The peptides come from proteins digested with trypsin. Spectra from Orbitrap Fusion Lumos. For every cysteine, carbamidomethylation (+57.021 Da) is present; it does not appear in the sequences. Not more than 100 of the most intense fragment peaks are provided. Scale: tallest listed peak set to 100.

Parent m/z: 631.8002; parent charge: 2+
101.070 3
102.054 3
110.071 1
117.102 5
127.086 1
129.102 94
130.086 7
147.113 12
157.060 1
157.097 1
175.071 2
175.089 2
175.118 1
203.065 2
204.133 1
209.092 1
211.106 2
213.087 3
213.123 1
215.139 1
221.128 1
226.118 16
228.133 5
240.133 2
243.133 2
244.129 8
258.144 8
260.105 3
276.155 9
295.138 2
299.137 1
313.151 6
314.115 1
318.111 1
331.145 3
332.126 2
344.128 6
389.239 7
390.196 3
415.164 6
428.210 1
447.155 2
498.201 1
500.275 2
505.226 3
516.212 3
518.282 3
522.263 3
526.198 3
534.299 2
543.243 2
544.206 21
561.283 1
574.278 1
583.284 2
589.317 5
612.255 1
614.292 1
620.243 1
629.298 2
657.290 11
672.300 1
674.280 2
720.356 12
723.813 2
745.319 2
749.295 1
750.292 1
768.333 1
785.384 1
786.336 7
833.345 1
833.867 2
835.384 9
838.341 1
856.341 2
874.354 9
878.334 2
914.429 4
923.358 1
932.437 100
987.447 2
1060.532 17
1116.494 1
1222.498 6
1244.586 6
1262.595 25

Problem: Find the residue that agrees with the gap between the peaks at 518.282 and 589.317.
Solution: A difference of 71.035 is observed; it matches alanine (A), residue mass 71.037.

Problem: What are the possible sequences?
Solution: SDKPDMAEIEK (confidence 0.99)

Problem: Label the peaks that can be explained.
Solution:
  102.054 Imm-E
  129.102 y1-H2O
  130.086 y1-NH3
  147.113 y1
  175.071 a2
  203.065 b2
  213.087 int. PD
  215.139 int. EI-CO
  243.133 int. EI
  244.129 int. DK
  258.144 y2-H2O
  276.155 y2
  313.151 b3-H2O
  314.115 int. MAE-H2O
  318.111 int. DMA
  332.126 int. MAE
  344.128 int. PDM
  389.239 y3
  415.164 int. PDMA
  428.210 b4
  447.155 int. DMAE
  500.275 y4-H2O
  518.282 y4
  522.263 y9-NH3++
  543.243 b5
  544.206 int. PDMAE
  589.317 y5
  657.290 int. PDMAEI
  674.280 b6
  720.356 y6
  745.319 b7
  835.384 y7
  856.341 b8-H2O
  874.354 b8
  914.429 y8-H2O
  932.437 y8
  987.447 b9
  1060.532 y9
  1116.494 b10
  1262.595 precursor

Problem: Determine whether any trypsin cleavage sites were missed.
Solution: None.

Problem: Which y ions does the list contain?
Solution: y1, y2, y3, y4, y5, y6, y7, y8 and y9.

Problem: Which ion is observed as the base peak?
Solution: The ion y8 accounts for m/z 932.437: the last 8 residues (PDMAEIEK), charge 1+.

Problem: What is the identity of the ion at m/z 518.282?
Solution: The ion y4 accounts for m/z 518.282: the last 4 residues (EIEK), charge 1+.